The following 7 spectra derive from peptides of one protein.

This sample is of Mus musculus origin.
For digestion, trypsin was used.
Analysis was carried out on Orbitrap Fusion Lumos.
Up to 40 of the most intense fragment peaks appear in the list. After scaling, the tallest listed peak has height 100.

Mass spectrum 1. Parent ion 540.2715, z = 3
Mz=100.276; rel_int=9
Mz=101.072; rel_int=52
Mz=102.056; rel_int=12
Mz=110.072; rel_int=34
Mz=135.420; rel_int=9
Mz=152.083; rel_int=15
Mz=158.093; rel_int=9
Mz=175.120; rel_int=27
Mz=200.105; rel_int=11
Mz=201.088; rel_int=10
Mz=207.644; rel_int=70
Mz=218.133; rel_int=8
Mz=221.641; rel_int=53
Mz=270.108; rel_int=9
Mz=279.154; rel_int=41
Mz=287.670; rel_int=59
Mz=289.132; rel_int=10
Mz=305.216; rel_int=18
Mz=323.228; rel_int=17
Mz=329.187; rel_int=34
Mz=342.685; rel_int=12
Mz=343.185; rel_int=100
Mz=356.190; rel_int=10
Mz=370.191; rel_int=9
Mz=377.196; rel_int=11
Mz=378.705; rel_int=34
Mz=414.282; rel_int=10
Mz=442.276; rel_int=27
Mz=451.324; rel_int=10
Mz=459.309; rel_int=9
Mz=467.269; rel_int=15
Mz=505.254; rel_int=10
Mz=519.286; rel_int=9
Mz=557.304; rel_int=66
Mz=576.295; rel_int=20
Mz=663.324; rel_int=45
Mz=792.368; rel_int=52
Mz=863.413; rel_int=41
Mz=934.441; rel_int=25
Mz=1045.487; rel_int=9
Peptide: [TMTpro]-HDQAAESAQAMR [99%]
Fragment annotation: 101.072 Q immonium, 102.056 E immonium, 110.072 H immonium, 158.093 y1-NH3, 175.120 y1, 200.105 int QA, 201.088 int AE, 221.641 b1++, 279.154 b2++, 289.132 y2-NH3, 305.216 cleaved tag, 343.185 b3++, 370.191 b4-NH3++, 377.196 y3, 378.705 b4++, 414.282 a1, 442.276 b1, 505.254 y4, 557.304 b2, 576.295 y5, 663.324 y6, 792.368 y7, 863.413 y8, 934.441 y9, 1045.487 y10-NH3

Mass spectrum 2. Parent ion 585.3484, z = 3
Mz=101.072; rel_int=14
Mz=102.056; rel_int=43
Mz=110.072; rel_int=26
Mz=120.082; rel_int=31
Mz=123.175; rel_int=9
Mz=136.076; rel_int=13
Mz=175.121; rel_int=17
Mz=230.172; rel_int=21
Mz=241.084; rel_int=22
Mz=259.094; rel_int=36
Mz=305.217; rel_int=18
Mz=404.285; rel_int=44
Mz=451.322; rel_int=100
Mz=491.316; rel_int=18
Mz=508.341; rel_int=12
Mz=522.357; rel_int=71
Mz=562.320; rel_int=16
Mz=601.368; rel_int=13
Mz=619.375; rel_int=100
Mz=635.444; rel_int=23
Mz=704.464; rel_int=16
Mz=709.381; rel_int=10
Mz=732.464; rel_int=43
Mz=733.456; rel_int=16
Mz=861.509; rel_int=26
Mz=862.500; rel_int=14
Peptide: [TMTpro]-VSQLEEELAK[TMTpro] [99%]
Fragment annotation: 101.072 Q immonium, 102.056 E immonium, 241.084 int EE-H2O, 259.094 int EE, 305.217 cleaved tag, 404.285 b1, 451.322 y1, 491.316 b2, 522.357 y2, 601.368 b3-H2O, 619.375 b3, 635.444 y3, 704.464 a4, 732.464 b4, 861.509 b5

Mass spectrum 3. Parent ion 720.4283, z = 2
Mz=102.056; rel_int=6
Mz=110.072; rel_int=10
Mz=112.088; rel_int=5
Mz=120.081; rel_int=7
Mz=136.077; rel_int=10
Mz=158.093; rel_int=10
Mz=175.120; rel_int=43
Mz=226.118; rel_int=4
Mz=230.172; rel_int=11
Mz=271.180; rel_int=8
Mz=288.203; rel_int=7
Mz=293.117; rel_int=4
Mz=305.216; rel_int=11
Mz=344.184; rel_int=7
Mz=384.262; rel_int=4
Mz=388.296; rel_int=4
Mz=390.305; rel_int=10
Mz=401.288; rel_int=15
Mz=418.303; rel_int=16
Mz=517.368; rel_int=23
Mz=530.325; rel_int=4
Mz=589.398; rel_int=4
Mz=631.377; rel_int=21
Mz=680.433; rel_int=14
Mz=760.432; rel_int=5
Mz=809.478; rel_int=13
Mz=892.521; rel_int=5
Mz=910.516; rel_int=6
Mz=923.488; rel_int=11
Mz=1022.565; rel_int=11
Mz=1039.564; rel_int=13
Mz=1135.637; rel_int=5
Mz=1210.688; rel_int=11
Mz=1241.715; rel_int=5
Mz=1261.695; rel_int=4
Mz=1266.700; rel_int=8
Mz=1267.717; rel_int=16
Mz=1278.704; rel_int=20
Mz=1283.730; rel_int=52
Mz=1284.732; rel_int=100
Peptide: [TMTpro]-LVYETELLR [99%]
Fragment annotation: 102.056 E immonium, 112.088 R-NH3 immonium, 136.077 Y immonium, 158.093 y1-NH3, 175.120 y1, 271.180 y2-NH3, 288.203 y2, 293.117 int YE, 305.216 cleaved tag, 344.184 int TEL, 384.262 y3-NH3, 390.305 a1, 401.288 y3, 418.303 b1, 517.368 b2, 530.325 y4, 631.377 y5, 680.433 b3, 760.432 y6, 809.478 b4, 892.521 b5-H2O, 910.516 b5, 923.488 y7, 1022.565 y8, 1039.564 b6

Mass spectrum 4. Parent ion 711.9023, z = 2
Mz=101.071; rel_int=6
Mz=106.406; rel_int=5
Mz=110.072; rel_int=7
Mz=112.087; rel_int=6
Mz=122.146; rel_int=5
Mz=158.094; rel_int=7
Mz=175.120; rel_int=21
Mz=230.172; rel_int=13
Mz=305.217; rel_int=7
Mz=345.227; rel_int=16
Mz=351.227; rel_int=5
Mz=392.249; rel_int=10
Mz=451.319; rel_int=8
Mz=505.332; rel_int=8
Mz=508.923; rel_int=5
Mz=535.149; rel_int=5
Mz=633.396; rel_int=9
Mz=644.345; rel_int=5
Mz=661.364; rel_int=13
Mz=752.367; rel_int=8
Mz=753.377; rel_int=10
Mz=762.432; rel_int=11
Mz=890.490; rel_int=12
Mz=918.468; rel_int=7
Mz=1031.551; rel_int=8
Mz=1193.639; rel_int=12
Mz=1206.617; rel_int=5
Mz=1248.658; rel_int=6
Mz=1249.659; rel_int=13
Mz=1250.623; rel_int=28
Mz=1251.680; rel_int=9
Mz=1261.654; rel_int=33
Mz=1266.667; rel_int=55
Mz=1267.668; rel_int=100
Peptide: [TMTpro]-SLQEQLSSAR [99%]
Fragment annotation: 101.071 Q immonium, 112.087 R-NH3 immonium, 158.094 y1-NH3, 175.120 y1, 305.217 cleaved tag, 392.249 b1, 505.332 b2, 633.396 b3, 644.345 y6-NH3, 661.364 y6, 762.432 b4, 890.490 b5, 918.468 y8, 1031.551 y9, 1248.658 b9

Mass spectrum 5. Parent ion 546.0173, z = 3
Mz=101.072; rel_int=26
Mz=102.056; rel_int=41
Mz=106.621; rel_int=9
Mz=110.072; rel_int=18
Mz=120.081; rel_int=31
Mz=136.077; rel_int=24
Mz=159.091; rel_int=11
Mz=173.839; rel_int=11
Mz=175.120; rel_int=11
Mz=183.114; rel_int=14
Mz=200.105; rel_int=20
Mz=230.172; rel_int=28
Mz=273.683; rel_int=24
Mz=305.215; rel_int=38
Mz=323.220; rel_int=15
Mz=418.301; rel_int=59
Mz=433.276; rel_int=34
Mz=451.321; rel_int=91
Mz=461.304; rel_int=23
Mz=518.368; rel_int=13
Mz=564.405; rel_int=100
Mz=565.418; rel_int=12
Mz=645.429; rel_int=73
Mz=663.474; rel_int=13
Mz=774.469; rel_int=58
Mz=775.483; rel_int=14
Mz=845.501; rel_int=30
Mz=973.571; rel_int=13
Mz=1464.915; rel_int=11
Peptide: [TMTpro]-LQVEAQVLK[TMTpro] [99%]
Fragment annotation: 101.072 Q immonium, 102.056 E immonium, 200.105 int AQ, 305.215 cleaved tag, 418.301 b1, 451.321 y1, 518.368 a2, 564.405 y2, 645.429 b3, 663.474 y3, 774.469 b4, 845.501 b5, 973.571 b6

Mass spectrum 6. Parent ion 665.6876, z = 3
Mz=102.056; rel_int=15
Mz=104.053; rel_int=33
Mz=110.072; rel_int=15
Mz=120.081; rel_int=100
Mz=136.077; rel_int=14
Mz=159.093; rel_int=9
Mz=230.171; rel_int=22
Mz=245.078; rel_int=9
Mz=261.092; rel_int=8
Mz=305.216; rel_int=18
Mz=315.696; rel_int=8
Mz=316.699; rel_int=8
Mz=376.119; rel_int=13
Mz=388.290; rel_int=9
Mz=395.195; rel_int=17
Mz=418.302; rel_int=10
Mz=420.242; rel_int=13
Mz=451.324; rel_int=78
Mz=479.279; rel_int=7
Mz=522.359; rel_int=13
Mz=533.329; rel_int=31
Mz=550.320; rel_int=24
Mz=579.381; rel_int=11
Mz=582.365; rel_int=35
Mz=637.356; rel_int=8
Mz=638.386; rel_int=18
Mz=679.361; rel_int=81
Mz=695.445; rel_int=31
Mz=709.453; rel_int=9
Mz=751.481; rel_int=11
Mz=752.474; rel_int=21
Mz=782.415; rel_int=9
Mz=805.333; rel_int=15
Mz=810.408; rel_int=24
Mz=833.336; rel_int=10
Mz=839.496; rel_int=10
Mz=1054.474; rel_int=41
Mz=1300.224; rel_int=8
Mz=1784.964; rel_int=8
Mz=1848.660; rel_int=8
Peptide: [TMTpro]-SSAEMEDFVLMK[TMTpro] [99%]
Fragment annotation: 102.056 E immonium, 104.053 M immonium, 120.081 F immonium, 245.078 int ED, 261.092 int EM, 305.216 cleaved tag, 376.119 int MED, 451.324 y1, 479.279 b2, 550.320 b3, 582.365 y2, 679.361 b4, 695.445 y3, 810.408 b5, 1054.474 b7

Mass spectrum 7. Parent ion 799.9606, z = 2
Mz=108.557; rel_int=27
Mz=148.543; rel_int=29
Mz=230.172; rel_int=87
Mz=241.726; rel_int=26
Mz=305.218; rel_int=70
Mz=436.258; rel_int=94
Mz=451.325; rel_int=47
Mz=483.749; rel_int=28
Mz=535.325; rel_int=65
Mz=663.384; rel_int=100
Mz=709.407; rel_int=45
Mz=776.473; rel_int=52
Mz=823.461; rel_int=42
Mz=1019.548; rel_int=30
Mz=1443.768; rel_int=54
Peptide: [TMTpro]-MVQLNEEK[TMTpro] [99%]
Fragment annotation: 305.218 cleaved tag, 436.258 b1, 451.325 y1, 535.325 b2, 663.384 b3, 709.407 y3, 776.473 b4, 823.461 y4, 1019.548 b6

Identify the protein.
Golgb1 protein (Golgb1, B2RWW2).